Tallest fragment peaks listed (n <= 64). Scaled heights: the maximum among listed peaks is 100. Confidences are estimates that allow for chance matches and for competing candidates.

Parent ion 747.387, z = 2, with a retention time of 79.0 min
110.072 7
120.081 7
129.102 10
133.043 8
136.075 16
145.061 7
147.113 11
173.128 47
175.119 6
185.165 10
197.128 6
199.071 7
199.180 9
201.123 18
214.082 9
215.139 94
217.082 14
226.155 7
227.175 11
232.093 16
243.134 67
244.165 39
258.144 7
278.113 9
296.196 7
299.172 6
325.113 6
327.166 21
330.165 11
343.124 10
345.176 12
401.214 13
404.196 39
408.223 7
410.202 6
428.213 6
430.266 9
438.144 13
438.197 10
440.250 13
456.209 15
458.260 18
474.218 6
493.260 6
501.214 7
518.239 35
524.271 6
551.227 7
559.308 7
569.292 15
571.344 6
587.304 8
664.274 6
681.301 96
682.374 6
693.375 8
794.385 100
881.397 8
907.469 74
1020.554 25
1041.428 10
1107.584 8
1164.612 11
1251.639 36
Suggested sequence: LESGSLLIYNC[Carbamidomethyl]PK
Match probability: 99%
Mods: carbamidomethylation on C11; Theoretical neutral mass: 1492.7596 Da; Matched intensity: 81%; Protein match: C3/C5 convertase (LOC127363596, A0A8C4EH92); Protein positions: 63-75; Organism: Dicentrarchus labrax; Neutral mass: 1492.759 Da
Peak annotations:
  129.10 y1-H2O
  133.04 C(cam) immonium
  136.08 Y immonium
  145.06 internal SG
  147.11 y1
  173.13 internal SL-CO
  199.07 internal ES-H2O
  199.18 internal LL-CO
  201.12 internal SL
  214.08 internal SGS-H2O
  215.14 a2
  217.08 internal ES
  226.16 y2-H2O
  227.18 internal LL
  232.09 internal SGS
  243.13 b2
  244.17 y2
  258.14 internal GSL
  278.11 internal YN
  330.17 b3
  345.18 internal SGSL
  404.20 y3
  438.14 internal YNC[Carbamidomethyl]
  456.21 b5-H2O
  474.22 b5
  501.21 y4-NH3
  518.24 y4
  551.23 internal IYNC[Carbamidomethyl]
  559.31 a6
  569.29 b6-H2O
  587.30 b6
  664.27 y5-NH3
  681.30 y5
  682.37 b7-H2O
  794.39 y6
  907.47 y7
  1020.55 y8
  1107.58 y9
  1164.61 y10
  1251.64 y11

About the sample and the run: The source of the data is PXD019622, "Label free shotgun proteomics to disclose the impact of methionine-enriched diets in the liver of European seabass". The sample was obtained from Dicentrarchus labrax. Sample conditions: material: liver; time: 85 days of feeding. Proteolysis was carried out with trypsin. Spectrometer: Q Exactive.